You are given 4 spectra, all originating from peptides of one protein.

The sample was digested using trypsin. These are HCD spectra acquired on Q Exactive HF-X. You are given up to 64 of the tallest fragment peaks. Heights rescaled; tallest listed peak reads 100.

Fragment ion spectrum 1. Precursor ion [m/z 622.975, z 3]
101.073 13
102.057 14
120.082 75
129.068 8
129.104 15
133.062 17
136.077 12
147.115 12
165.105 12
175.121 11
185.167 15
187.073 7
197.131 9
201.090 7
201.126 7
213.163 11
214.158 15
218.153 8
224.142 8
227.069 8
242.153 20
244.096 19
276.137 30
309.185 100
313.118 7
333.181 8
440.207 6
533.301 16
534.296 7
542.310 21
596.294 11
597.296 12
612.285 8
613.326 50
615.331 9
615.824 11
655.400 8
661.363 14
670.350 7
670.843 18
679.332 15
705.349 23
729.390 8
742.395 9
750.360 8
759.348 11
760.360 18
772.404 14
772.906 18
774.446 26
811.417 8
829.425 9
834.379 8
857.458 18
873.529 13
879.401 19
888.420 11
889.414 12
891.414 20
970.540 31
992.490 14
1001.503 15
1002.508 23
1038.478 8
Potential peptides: {"KAWENLSFGEGDTVDAK": "almost certain, 99%"}
Labelled peaks:
102.057 → imm E
120.082 → imm F
129.104 → y1-H2O
147.115 → y1
201.126 → y2-NH3
218.153 → y2
244.096 → int. GEG
333.181 → y3
533.301 → y5
612.285 → b5-NH3
705.349 → y7
742.395 → b6
759.348 → b14-NH3²⁺
811.417 → b7-H2O
829.425 → b7
834.379 → y8
891.414 → y9
1038.478 → y10

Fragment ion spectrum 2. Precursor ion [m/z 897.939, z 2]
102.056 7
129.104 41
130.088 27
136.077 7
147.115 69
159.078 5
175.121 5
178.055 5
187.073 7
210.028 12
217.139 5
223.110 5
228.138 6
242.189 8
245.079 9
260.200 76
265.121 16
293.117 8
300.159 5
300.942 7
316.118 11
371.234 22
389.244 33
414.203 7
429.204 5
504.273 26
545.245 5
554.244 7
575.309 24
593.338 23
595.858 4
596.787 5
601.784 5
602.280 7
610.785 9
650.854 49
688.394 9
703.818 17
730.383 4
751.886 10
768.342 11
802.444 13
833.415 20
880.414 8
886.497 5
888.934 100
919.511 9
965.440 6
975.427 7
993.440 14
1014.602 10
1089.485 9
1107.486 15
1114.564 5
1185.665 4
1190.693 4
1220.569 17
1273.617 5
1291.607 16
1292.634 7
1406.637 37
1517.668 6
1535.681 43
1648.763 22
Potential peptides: {"EYSDDRNINLADELK": "almost certain, 99%"}
Labelled peaks:
102.056 → a1
129.104 → y1-H2O
130.088 → y1-NH3
136.077 → imm Y
147.115 → y1
159.078 → int. AD-CO
187.073 → int. AD
228.138 → int. NI
242.189 → y2-H2O
245.079 → int. DE
260.200 → y2
265.121 → a2
293.117 → b2
300.159 → int. LAD
316.118 → int. ADE
371.234 → y3-H2O
389.244 → y3
414.203 → int. NLAD
429.204 → int. LADE
504.273 → y4
545.245 → b9-H2O²⁺
554.244 → b9²⁺
575.309 → y5
593.338 → y10²⁺
601.784 → b10-H2O²⁺
602.280 → b10-NH3²⁺
610.785 → b10²⁺
650.854 → y11²⁺
688.394 → y6
703.818 → b12²⁺
751.886 → y13²⁺
768.342 → b13²⁺
802.444 → y7
833.415 → y14²⁺
888.934 → parent-H2O²⁺
965.440 → a8
975.427 → b8-H2O
993.440 → b8
1107.486 → b9
1185.665 → y10
1220.569 → b10
1291.607 → b11
1406.637 → b12
1517.668 → b13-H2O
1535.681 → b13
1648.763 → b14

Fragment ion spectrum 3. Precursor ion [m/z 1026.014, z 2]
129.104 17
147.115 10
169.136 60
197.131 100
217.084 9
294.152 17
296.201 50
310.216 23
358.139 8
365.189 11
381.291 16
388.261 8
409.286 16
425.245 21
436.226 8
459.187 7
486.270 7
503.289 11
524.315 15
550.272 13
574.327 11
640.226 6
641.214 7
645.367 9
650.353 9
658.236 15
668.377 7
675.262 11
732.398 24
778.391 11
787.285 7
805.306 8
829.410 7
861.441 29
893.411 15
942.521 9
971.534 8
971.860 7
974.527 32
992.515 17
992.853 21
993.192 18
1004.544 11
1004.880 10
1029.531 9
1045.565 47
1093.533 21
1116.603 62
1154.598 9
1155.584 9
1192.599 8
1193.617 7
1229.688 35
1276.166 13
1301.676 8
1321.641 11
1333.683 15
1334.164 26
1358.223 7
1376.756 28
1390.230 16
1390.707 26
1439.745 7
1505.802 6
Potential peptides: {"SETNNEFLAALESAADQIK": "almost certain, 99%"}
Labelled peaks:
129.104 → y1-H2O
147.115 → y1
217.084 → b2
358.139 → int. NNE
388.261 → y3
459.187 → int. ETNN
503.289 → y4
574.327 → y5
645.367 → y6
658.236 → b6-NH3
675.262 → b6
732.398 → y7
805.306 → b7-NH3
861.441 → y8
974.527 → y9
1045.565 → y10
1116.603 → y11
1229.688 → y12
1376.756 → y13
1505.802 → y14
Probable co-eluting peptide: VPVIDGSVTELTATLEKEVTVDEVNAAM[+15.9949]K [z=3] - b2 197.131, y2 294.152, b3 296.201, y3 365.189, b4 409.286, y4 436.226, b5 524.315, y5 550.272, y7 778.391, y8 893.411, y10 1093.533, y11 1192.599, y12 1321.641

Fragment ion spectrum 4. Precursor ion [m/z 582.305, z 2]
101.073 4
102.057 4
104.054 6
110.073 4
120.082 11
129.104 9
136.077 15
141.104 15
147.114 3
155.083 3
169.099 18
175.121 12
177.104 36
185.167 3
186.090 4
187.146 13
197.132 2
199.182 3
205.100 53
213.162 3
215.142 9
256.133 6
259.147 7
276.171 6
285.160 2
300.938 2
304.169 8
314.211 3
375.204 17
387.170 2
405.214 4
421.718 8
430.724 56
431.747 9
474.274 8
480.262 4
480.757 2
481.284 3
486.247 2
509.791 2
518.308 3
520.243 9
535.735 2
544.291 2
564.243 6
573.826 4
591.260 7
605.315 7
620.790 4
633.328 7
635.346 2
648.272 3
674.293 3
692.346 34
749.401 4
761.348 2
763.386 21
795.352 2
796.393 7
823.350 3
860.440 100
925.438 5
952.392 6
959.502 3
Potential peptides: {"GFVPASMVAER": "almost certain, 99%"}
Labelled peaks:
102.057 → imm E
104.054 → imm M
120.082 → imm F
141.104 → int. PA-CO
169.099 → int. PA
175.121 → y1
177.104 → a2
197.132 → int. VP
205.100 → b2
256.133 → int. PAS
276.171 → a3
304.169 → b3
375.204 → y3
421.718 → y8-H2O²⁺
430.724 → y8²⁺
474.274 → y4
480.262 → y9²⁺
486.247 → int. PASMV
605.315 → y5
692.346 → y6
763.386 → y7
860.440 → b9
959.502 → y9

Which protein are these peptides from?
30S ribosomal protein S1 (rpsA, A0AB35G0T7, Leuconostoc gelidum).

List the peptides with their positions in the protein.
SETNNEFLAALESAADQIK (2-20), EYSDDRNINLADELK (54-68), KAWENLSFGEGDTVDAK (101-117), GFVPASMVAER (135-145).

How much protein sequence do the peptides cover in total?
16% (62 of 397 residues).